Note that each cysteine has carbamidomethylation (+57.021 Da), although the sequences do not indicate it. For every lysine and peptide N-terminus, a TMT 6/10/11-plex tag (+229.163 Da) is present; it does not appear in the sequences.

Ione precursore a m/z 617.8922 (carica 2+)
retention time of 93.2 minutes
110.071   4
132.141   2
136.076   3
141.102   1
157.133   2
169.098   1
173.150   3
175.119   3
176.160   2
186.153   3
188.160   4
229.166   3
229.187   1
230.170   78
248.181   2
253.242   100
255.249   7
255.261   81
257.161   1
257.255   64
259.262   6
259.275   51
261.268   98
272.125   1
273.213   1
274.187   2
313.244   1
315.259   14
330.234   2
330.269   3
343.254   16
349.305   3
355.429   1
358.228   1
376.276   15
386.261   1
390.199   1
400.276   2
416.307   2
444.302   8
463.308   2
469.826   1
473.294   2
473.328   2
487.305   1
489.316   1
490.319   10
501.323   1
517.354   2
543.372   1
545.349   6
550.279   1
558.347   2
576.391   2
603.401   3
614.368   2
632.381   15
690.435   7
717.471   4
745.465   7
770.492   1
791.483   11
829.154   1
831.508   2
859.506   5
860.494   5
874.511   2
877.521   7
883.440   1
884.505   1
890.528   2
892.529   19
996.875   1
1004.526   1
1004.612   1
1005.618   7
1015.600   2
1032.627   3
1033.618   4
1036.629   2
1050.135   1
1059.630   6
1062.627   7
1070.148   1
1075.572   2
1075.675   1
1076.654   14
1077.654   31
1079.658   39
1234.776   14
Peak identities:
ion	m/z
intact tag	230.170
y6	892.529
b1	343.254
y1	376.276
b4	632.381
precursor	1234.776
a1	315.259
y5	791.483
y2	490.319
b2	444.302
y4	690.435
b5	745.465
b3	545.349
b6	859.506
a5	717.471
y3	603.401
a2	416.307
y2-NH3	473.294
y6-H2O	874.511
a3	517.354
b4-H2O	614.368
a6	831.508
Ranked matches:
  LTTSLNK (99%)
Chemical formula: C49[13C]8H101N11[15N]2O16 | Precursor error: +0.0 ppm | Matched intensity: 28% | Bond coverage: 6 of 6 | Order not fixed by the main ion series: none

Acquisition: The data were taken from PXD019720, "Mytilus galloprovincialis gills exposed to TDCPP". Organism(s): Mytilus galloprovincialis. The sample: run type: fraction series; material: gills; mixed conditions: control, solvent control (acetone) and TDCPP 10 µg/L at 7 and 28 days; extract: high pH reversed-phase peptide fraction; fraction: fraction 7. The peptides come from proteins digested with trypsin. The instrument in this experiment was LTQ Orbitrap Elite.